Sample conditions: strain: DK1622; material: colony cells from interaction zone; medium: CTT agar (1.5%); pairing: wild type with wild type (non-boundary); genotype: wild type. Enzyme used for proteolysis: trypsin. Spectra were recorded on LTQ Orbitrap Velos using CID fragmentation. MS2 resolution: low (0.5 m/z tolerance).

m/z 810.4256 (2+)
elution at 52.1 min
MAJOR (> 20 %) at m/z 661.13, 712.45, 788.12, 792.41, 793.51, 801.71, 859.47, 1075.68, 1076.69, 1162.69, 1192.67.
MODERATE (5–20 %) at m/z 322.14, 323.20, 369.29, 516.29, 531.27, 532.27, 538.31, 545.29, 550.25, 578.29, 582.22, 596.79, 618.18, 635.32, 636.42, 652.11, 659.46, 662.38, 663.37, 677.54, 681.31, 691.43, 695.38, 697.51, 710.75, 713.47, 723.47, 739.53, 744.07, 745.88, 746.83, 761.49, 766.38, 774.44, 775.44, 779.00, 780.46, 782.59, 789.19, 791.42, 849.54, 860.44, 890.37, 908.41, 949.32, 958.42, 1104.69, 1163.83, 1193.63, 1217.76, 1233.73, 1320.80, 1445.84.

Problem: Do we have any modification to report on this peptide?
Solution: No modification to report.

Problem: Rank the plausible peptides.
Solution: EAVSASPEHPVLIDR, probability 0.99

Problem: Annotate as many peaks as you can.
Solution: {"y4": 516.29, "y6": 712.45, "y7": 849.54, "y9": 1075.68, "y9^2": 538.31, "y10": 1162.69, "y11": 1233.73, "y12": 1320.80, "y12^2": 661.13, "y14^2": 745.88, "b6": 545.29, "b9": 908.41, "b11": 1104.69, "b12": 1217.76, "b14": 1445.84, "b14^2": 723.47, "y6-NH3": 695.38, "b4-H2O": 369.29, "b9-H2O": 890.37, "precursor-H2O^2": 801.71, "y6 13C": 713.47, "y9 13C": 1076.69, "y10 13C": 1163.83}

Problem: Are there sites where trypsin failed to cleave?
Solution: Zero.

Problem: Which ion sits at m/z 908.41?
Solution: m/z 908.41, ion b9, the first 9 residues (EAVSASPEH), charge 1+.

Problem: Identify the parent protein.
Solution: Carbamoyl phosphate synthase large chain (carB, Q1D6Y8), residues 740 to 754.

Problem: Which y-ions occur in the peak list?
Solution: y4, y6, y7, y9, y10, y11, y12 and y14.